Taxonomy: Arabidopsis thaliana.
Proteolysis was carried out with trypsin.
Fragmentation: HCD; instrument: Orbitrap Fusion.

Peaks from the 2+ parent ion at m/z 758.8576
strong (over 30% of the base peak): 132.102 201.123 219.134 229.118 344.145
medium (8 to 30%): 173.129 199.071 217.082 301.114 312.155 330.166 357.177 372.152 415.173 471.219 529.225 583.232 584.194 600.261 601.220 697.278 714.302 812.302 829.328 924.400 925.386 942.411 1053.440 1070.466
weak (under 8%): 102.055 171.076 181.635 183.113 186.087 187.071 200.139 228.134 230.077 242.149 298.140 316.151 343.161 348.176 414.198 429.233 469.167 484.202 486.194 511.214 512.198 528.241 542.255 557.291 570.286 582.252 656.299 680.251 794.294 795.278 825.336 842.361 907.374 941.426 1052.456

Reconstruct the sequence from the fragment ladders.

In neutral form, the 2+ precursor at m/z 758.8576 has a mass of 1515.701 Da.

Series: y; read from: C-terminus; start: water plus a proton (19.018):
y1 132.102: +113.084 = L/I
y2 219.134: +87.032 = S
y3 348.176: +129.042 = E
Taking the last y ion from MH+ leaves 1168.53 = unidentified residues

Stepping through the b ions from the N-terminus, beginning from a proton (1.007):
b2 229.118: +228.111 = a gap (could be D + L/I, or E + V, or M + P, in either order)
b3 344.145: +115.027 = D
b5 529.225: +185.080 = a gap (could be A + N, or G + Q, in either order)
b6 600.261: +71.036 = A
b7 714.302: +114.041 = N
b8 829.328: +115.026 = D
b9 942.411: +113.083 = L/I
b10 1070.466: +128.055 = Q

The complement of y 348.176 lies 99.07 from b 1070.466: V

Result: <gap 228.111>D<gap 185.080>ANDLQVESL, incomplete where a mass is shown. L stands for leucine or isoleucine, which have the same mass.

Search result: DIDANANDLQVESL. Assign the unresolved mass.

- DI: calculated 228.111, observed 228.111
- AN: calculated 185.080, observed 185.080
Peptide mass: 1515.705 Da (calculated).

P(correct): 99%
Fragment annotation: 201.123 is a2; 219.134 is y2; 229.118 is b2; 132.102 is y1; 344.145 is b3; 829.328 is b8; 600.261 is b6; 812.302 is b8-NH3; 301.114 is internal-DAN; 1070.466 is b10; 925.386 is b9-NH3; 330.166 is y3-H2O; 357.177 is internal-DLQ; 942.411 is b9; 1053.440 is b10-NH3; 697.278 is b7-NH3; 583.232 is b6-NH3; 529.225 is b5; 199.071 is internal-ES-H2O; 714.302 is b7; 924.400 is b9-H2O; 217.082 is internal-ES; 471.219 is internal-NDLQ; 372.152 is internal-DANA; 343.161 is internal-NDL; 512.198 is b5-NH3; 348.176 is y3; 429.233 is y4-H2O; 316.151 is a3; 102.055 is imm. E; 557.291 is y5-H2O; 582.252 is b6-H2O; 186.087 is internal-AN; 511.214 is b5-H2O; 242.149 is internal-LQ; 228.134 is internal-QV; 230.077 is internal-ND; 187.071 is internal-DA; 1052.456 is b10-H2O; 200.139 is internal-QV-CO; 414.198 is internal-IDAN